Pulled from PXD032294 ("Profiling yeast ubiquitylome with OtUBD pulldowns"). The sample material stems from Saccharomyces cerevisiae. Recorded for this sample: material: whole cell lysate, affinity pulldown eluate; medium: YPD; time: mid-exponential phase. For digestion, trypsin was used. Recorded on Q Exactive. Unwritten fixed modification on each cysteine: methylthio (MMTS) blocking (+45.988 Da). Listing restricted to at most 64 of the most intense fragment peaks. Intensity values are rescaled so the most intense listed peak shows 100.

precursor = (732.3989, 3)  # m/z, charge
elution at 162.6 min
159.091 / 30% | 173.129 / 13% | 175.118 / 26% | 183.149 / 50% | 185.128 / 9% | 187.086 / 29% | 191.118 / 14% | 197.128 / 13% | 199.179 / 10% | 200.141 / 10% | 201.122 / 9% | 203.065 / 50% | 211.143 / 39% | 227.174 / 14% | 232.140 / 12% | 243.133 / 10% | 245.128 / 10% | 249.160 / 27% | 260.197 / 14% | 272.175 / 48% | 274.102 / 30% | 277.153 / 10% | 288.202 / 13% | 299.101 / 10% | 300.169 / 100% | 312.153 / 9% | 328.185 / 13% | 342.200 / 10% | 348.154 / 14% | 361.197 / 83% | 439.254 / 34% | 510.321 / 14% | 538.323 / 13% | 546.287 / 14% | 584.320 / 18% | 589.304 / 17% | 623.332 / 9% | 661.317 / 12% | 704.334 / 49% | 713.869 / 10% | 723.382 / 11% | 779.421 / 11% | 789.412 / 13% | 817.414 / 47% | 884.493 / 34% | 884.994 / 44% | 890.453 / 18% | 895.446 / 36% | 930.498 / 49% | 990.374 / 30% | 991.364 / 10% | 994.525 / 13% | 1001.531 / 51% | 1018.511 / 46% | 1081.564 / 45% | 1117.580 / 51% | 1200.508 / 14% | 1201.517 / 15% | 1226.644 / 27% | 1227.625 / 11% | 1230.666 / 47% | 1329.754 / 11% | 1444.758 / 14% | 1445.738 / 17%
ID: YIGHLPIGTEIALLDLDWR (prob. 99%)
Elemental formula: C103H159N25O28
Calculated mass: 2194.1786 Da
Mass error: -1.7 ppm
Bonds covered: 10 of 18
Protein's organism: Saccharomyces cerevisiae
Observed mass: 2194.175 Da
Residues the ladder does not order: Y1-I2, G3-L5, P6-E10, L16-D17
Peak labels: 175.118 (y1), 361.197 (y2), 589.304 (y4), 704.334 (y5), 817.414 (y6), 930.498 (y7), 1001.531 (y8), 277.153 (b2), 584.320 (b5), 1081.564 (b10), 1226.644 (y10-NH3), 249.160 (a2), 342.200 (internal LLD), 159.091 (immonium W)